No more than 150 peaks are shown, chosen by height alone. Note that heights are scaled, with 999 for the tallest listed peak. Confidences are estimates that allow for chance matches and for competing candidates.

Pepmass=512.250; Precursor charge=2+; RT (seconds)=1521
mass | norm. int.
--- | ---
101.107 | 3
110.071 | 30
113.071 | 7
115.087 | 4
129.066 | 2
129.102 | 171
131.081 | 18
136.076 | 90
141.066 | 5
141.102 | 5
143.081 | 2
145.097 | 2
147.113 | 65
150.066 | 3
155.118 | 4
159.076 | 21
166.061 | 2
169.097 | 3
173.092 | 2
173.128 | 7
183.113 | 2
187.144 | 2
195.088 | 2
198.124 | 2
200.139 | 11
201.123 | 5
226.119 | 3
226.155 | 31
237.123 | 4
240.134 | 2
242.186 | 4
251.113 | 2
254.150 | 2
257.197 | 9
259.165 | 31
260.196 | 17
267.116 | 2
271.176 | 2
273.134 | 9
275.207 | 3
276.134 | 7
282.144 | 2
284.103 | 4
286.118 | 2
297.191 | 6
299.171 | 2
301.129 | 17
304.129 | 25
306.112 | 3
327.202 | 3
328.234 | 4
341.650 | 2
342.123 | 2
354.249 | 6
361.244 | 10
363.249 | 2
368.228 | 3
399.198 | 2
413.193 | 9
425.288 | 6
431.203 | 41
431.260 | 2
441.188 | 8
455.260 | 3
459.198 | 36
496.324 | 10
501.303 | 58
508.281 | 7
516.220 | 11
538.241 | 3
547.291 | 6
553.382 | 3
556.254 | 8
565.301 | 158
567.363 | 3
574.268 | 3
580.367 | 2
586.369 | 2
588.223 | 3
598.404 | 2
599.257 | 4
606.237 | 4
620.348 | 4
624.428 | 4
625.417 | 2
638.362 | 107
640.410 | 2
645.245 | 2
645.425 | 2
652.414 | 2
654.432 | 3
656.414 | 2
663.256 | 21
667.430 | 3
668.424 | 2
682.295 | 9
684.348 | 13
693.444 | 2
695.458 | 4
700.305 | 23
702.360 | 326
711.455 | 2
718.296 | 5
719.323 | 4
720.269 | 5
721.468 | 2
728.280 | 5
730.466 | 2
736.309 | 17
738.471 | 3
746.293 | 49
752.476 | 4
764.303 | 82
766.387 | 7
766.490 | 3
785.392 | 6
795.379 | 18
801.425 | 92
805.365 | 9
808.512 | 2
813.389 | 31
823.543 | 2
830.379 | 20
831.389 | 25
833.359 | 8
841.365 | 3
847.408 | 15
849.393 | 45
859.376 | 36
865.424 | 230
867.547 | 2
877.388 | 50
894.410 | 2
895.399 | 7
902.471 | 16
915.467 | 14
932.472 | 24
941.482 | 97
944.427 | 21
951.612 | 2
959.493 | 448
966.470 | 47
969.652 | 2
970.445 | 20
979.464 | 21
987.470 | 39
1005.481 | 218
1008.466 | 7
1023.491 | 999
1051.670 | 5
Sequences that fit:
1. GTYHGM[Oxidation]TLK, very strong, 99%
PTMs: oxidation on M6 | Elemental formula: C44H70N12O14S | Monoisotopic mass: 1022.4855 Da | Backbone bonds with an ion: 8 of 8 | Protein: Parafibromin (CDC73, Q6P1J9) | Protein positions: 313-321 | Taxon: Homo sapiens | Observed mass: 1022.485 Da | Residues the ladder does not order: none
Ion assignments:
m/z 1023.491: precursor
m/z 702.360: y6
m/z 865.424: y7
m/z 129.102: y1-H2O
m/z 565.301: y5
m/z 638.362: y6-CH4SO
m/z 801.425: y7-CH4SO
m/z 136.076: immonium Y
m/z 764.303: b7
m/z 147.113: y1
m/z 501.303: y5-CH4SO
m/z 877.388: b8
m/z 746.293: b7-H2O
m/z 966.470: y8
m/z 849.393: a8
m/z 431.203: a4
m/z 459.198: b4
m/z 859.376: b8-H2O
m/z 813.389: b8-CH4SO
m/z 110.071: immonium H
m/z 304.129: b3-H2O
m/z 700.305: b7-CH4SO
m/z 159.076: b2
m/z 663.256: b6
m/z 131.081: a2
m/z 736.309: a7
m/z 260.196: y2
m/z 902.471: y8-CH4SO
m/z 847.408: y7-H2O
m/z 684.348: y6-H2O
m/z 516.220: b5
m/z 361.244: y3
m/z 441.188: b4-H2O
m/z 508.281: y4
m/z 547.291: y5-H2O
m/z 141.066: b2-H2O
m/z 599.257: b6-CH4SO
m/z 242.186: y2-H2O
m/z 101.107: immonium K
m/z 306.112: internal GM[Oxidation]T
m/z 645.245: b6-H2O
m/z 342.123: internal HGM[Oxidation]

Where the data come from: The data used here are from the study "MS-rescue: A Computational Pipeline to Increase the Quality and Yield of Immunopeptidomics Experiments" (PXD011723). The sample material stems from Homo sapiens. Detergent lysis, W6/32 anti-HLA class I immunoprecipitation, acid elution, reversed-phase prefractionation pooled into two fractions (odd/even), nano-UPLC-MS/MS on Orbitrap Fusion Lumos, unspecific cleavage, label-free. Undigested sample; no protease applied. These spectra were measured on Orbitrap Fusion Lumos.